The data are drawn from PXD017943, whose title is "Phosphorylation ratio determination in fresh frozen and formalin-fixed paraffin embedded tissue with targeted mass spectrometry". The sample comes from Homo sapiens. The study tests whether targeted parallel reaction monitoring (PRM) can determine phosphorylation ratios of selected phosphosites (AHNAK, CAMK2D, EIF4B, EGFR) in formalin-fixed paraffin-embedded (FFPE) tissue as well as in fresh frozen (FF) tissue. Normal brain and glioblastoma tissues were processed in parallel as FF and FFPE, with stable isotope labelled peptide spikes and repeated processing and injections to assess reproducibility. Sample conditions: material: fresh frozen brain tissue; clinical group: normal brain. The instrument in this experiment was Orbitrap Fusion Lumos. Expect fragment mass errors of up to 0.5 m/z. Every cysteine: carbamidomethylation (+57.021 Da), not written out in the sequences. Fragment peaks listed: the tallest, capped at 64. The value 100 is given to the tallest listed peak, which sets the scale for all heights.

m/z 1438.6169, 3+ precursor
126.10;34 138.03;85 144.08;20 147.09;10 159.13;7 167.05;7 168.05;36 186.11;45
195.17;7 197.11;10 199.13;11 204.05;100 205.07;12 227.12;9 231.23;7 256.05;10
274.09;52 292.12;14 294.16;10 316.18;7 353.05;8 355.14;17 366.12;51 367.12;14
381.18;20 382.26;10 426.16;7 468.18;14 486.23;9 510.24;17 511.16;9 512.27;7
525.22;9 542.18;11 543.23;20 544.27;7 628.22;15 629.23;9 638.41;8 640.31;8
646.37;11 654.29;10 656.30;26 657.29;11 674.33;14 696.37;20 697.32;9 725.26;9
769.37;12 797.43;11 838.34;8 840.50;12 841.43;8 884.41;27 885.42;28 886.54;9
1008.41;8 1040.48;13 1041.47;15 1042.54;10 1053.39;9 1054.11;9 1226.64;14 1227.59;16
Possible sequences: none found
Precursor neutral mass: 4312.829 Da